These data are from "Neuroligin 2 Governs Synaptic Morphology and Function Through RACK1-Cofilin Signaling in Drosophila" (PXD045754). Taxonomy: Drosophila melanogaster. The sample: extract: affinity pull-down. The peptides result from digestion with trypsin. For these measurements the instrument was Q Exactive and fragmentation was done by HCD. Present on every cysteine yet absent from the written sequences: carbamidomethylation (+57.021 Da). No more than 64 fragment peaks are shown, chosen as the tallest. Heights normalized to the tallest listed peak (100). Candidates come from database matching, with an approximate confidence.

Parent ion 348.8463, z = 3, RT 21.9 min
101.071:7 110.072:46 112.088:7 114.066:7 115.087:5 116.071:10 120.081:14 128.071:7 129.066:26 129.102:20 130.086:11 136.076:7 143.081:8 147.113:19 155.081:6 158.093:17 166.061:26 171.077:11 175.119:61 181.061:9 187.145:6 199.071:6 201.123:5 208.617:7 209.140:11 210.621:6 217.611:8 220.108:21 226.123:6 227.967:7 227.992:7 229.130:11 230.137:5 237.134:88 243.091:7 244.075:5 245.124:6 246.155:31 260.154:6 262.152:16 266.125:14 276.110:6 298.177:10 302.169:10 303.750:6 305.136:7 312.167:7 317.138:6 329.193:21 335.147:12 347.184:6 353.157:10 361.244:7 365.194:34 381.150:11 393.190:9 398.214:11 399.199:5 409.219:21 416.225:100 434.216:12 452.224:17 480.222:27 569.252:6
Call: VHQSISM(ox)AR (confidence 99%)
Modifications: oxidation on M7; Formula: C42H73N15O14S; Precursor error: -1.1 ppm; Matched intensity: 56%; Organism: Drosophila melanogaster; Order taken from the database: V1-H2
Identified fragments: 101.07 (imm Q) | 110.07 (imm H) | 112.09 (imm R-NH3) | 158.09 (y1-NH3) | 175.12 (y1) | 209.14 (a2) | 217.61 (b4-H2O²⁺) | 229.13 (y2-NH3) | 237.13 (b2) | 246.16 (y2) | 329.19 (y3-CH4SO) | 335.15 (int HQS-H2O) | 347.18 (b3-H2O) | 353.16 (int HQS) | 365.19 (b3) | 393.19 (y3) | 416.23 (y4-CH4SO) | 434.22 (b4-H2O) | 452.22 (b4) | 480.22 (y4)